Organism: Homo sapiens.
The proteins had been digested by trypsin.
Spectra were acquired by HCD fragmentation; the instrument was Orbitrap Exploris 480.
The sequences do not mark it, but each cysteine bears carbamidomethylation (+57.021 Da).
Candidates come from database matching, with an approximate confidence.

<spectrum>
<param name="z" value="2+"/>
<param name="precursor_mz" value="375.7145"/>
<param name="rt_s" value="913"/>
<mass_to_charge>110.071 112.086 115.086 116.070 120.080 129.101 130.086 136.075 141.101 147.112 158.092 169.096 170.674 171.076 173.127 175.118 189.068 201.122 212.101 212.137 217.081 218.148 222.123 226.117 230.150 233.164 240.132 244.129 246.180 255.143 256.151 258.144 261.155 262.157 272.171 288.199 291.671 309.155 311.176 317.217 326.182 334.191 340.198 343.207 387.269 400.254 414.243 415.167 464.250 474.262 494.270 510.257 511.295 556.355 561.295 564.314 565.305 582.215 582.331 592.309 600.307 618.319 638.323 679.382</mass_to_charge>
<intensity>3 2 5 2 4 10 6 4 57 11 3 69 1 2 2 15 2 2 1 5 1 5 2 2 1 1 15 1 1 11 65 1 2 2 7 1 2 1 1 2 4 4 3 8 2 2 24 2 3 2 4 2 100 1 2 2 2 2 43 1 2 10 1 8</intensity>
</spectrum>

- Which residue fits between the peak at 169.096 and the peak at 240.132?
  The peaks are 71.036 apart, matching alanine (A) with residue mass 71.037.

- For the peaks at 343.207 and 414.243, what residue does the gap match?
  gap=71.036; residue=alanine (A); residue mass=71.037

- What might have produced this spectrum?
  APAPAAPR - secure

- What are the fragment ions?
  y5 511.30, b2 169.10, y5^2 256.15, a2 141.10, y6 582.33, y4 414.24, y1 175.12, b3 240.13, y2-17 255.14, y7 679.38, y3 343.21, y2 272.17, a3 212.14, y5-17 494.27, y3-17 326.18, y7^2 340.20, y1-17 158.09, immonium R-17 112.09, y6-17 565.31, b3-18 222.12, y6^2 291.67

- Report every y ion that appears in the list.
  y1, y2, y3, y4, y5, y6 and y7.

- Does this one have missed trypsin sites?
  None present.

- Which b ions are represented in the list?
  b2 and b3.